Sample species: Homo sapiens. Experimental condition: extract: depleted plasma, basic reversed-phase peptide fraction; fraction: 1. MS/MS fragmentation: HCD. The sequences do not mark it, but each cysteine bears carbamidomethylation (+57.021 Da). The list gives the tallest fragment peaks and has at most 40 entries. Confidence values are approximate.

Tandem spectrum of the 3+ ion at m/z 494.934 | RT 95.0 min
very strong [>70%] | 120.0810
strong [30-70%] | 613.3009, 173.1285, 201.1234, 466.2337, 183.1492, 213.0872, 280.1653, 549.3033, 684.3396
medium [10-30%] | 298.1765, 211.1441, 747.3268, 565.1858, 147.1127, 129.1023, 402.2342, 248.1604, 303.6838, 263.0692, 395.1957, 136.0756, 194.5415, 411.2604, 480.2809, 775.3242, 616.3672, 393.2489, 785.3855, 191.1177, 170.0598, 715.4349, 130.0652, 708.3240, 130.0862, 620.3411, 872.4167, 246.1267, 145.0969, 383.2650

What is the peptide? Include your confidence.
LSPLSISTAFAM(+15.99)TK
Assignment confidence: 99%

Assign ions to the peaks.
120.0810 = imm F, 129.1023 = y1-H2O, 130.0862 = y1-NH3, 147.1127 = y1, 173.1285 = a2, 183.1492 = int(PL-CO), 201.1234 = b2, 211.1441 = int(PL), 248.1604 = y2, 280.1653 = b3-H2O, 298.1765 = b3, 383.2650 = a4, 393.2489 = b4-H2O, 395.1957 = y3, 402.2342 = y4-CH4SO, 411.2604 = b4, 466.2337 = y4, 480.2809 = b5-H2O, 549.3033 = y5-CH4SO, 613.3009 = y5, 620.3411 = y6-CH4SO, 684.3396 = y6, 785.3855 = y7, 872.4167 = y8

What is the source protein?
Antithrombin-III (SERPINC1, P01008), residues 110 to 123.